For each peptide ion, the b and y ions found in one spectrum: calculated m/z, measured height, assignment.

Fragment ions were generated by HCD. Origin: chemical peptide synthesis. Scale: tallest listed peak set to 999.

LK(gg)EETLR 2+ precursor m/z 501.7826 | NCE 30
mz[175.1190]=100 [y1] | mz[288.2030]=30 [y2] | mz[356.2292]=90 [b2] |
mz[389.2507]=90 [y3] | mz[445.2405]=320 [y6++] | mz[485.2718]=40 [b3] |
mz[518.2933]=190 [y4] | mz[647.3359]=999 [y5] | mz[715.3621]=20 [b5] |
mz[828.4462]=10 [b6] | mz[889.4738]=230 [y6]

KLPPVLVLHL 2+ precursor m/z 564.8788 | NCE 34
mz[132.1019]=20 [y1] | mz[242.1863]=60 [b2] | mz[269.1608]=110 [y2] |
mz[382.2449]=40 [y3] | mz[395.7629]=150 [y7++] | mz[444.2893]=999 [y8++] |
mz[481.3133]=20 [y4] | mz[594.3973]=40 [y5] | mz[693.4658]=20 [y6] |
mz[790.5186]=80 [y7] | mz[860.5968]=10 [b8] | mz[887.5713]=170 [y8]

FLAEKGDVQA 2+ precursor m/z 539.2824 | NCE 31
mz[218.1135]=110 [y2] | mz[261.1598]=569 [b2] | mz[317.1819]=10 [y3] |
mz[332.1969]=90 [b3] | mz[381.1951]=30 [b7++] | mz[461.2395]=60 [b4] |
mz[589.3344]=50 [b5] | mz[617.3253]=380 [y6] | mz[646.3559]=20 [b6] |
mz[746.3679]=130 [y7] | mz[761.3828]=300 [b7] | mz[817.4050]=999 [y8] |
mz[860.4512]=370 [b8] | mz[930.4891]=140 [y9]

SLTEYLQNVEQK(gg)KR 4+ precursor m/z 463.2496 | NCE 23
mz[175.1190]=60 [y1] | mz[201.1234]=180 [b2] | mz[302.1711]=40 [b3] |
mz[381.8792]=100 [y8+++] | mz[401.7301]=120 [y5++] | mz[419.5738]=50 [y9+++] |
mz[431.2137]=130 [b4] | mz[451.2643]=180 [y6++] | mz[473.9283]=80 [y10+++] |
mz[508.2858]=999 [y7++] | mz[550.6251]=280 [y12+++] | mz[559.2932]=40 [b13+++] |
mz[572.3151]=919 [y8++] | mz[594.2770]=290 [b5] | mz[628.8571]=200 [y9++] |
mz[707.3610]=50 [b6] | mz[710.3888]=579 [y10++] | mz[774.9101]=40 [y11++] |
mz[802.4530]=40 [y5] | mz[835.4196]=30 [b7]

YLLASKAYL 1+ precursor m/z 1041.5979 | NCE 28
mz[277.1547]=250 [b2] | mz[295.1652]=30 [y2] | mz[390.2387]=330 [b3] |
mz[461.2758]=160 [b4] | mz[494.2973]=230 [y4] | mz[548.3079]=160 [b5] |
mz[581.3293]=250 [y5] | mz[652.3665]=140 [y6] | mz[676.4028]=210 [b6] |
mz[747.4399]=999 [b7] | mz[765.4505]=100 [y7] | mz[910.5033]=609 [b8]

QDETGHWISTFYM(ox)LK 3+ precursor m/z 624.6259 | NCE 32
mz[147.1128]=310 [y1] | mz[244.0928]=110 [b2] | mz[260.1969]=250 [y2] |
mz[334.6353]=40 [b6++] | mz[359.1856]=60 [y5++] | mz[373.1354]=50 [b3] |
mz[407.2323]=310 [y3] | mz[427.6750]=50 [b7++] | mz[570.2956]=599 [y4] |
mz[668.2634]=240 [b6] | mz[671.3367]=100 [y10++] | mz[699.8474]=80 [y11++] |
mz[717.3640]=490 [y5] | mz[750.3712]=90 [y12++] | mz[814.8925]=90 [y13++] |
mz[818.4117]=360 [y6] | mz[854.3428]=30 [b7] | mz[872.4060]=100 [y14++] |
mz[905.4437]=999 [y7] | mz[1018.5278]=350 [y8] | mz[1204.6071]=170 [y9]

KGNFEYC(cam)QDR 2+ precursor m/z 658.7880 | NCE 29
mz[175.1190]=330 [y1] | mz[186.1237]=80 [b2] | mz[290.1459]=40 [y2] |
mz[300.1666]=100 [b3] | mz[418.2045]=70 [y3] | mz[447.2350]=60 [b4] |
mz[509.2084]=10 [y7++] | mz[576.2776]=120 [b5] | mz[578.2351]=260 [y4] |
mz[739.3409]=80 [b6] | mz[741.2985]=589 [y5] | mz[870.3411]=569 [y6] |
mz[899.3716]=40 [b7] | mz[1017.4095]=360 [y7] | mz[1027.4302]=40 [b8] |
mz[1131.4524]=310 [y8] | mz[1142.4572]=190 [b9] | mz[1188.4739]=999 [y9]

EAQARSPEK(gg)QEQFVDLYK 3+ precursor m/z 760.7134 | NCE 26
mz[147.1128]=310 [y1] | mz[310.1761]=350 [y2] | mz[329.1456]=210 [b3] |
mz[423.2602]=300 [y3] | mz[538.2871]=500 [y4] | mz[556.2838]=699 [b5] |
mz[620.3074]=230 [b10++] | mz[637.3555]=270 [y5] | mz[643.3158]=300 [b6] |
mz[684.8287]=200 [b11++] | mz[706.3644]=470 [y10++] | mz[784.4240]=679 [y6] |
mz[819.4121]=180 [y12++] | mz[862.9282]=190 [y13++] | mz[869.4112]=969 [b8] |
mz[912.4825]=420 [y7] | mz[976.4973]=649 [y15++] | mz[1040.5265]=330 [y16++] |
mz[1041.5251]=999 [y8] | mz[1111.5491]=260 [b9] | mz[1169.5837]=559 [y9]

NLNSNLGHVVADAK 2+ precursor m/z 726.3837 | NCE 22
mz[147.1128]=150 [y1] | mz[218.1499]=929 [y2] | mz[228.1343]=360 [b2] |
mz[333.1768]=140 [y3] | mz[342.1772]=90 [b3] | mz[404.2140]=300 [y4] |
mz[429.2092]=140 [b4] | mz[503.2824]=250 [y5] | mz[543.2521]=70 [b5] |
mz[555.7988]=70 [y11++] | mz[602.3508]=160 [y6] | mz[612.8202]=999 [y12++] |
mz[617.8124]=70 [b12++] | mz[653.3309]=30 [b13++] | mz[656.3362]=220 [b6] |
mz[669.3622]=260 [y13++] | mz[713.3577]=40 [b7] | mz[739.4097]=160 [y7] |
mz[796.4312]=619 [y8] | mz[850.4166]=130 [b8] | mz[909.5153]=230 [y9] |
mz[949.4850]=210 [b9] | mz[1023.5582]=200 [y10] | mz[1048.5535]=300 [b10] |
mz[1110.5902]=360 [y11] | mz[1119.5906]=140 [b11] | mz[1224.6332]=420 [y12] |
mz[1234.6174]=759 [b12] | mz[1305.6545]=190 [b13]

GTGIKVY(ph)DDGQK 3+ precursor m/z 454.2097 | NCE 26
mz[147.1128]=50 [y1] | mz[159.0764]=130 [b2] | mz[332.1928]=60 [y3] |
mz[447.2198]=40 [y4] | mz[452.6761]=30 [y7++] | mz[516.7235]=260 [y8++] |
mz[562.2467]=40 [y5] | mz[573.2656]=80 [y9++] | mz[601.7763]=999 [y10++] |
mz[652.3001]=10 [y11++] | mz[805.2764]=70 [y6] | mz[904.3448]=80 [y7] |
mz[1032.4398]=20 [y8]

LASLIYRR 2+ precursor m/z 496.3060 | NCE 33
mz[175.1190]=999 [y1] | mz[185.1284]=420 [b2] | mz[272.1605]=420 [b3] |
mz[360.7294]=150 [y5++] | mz[385.2445]=160 [b4] | mz[404.2454]=519 [y6++] |
mz[439.7640]=559 [y7++] | mz[494.2834]=230 [y3] | mz[607.3674]=250 [y4] |
mz[720.4515]=90 [y5] | mz[807.4835]=310 [y6] | mz[817.4930]=280 [b7] |
mz[878.5207]=150 [y7]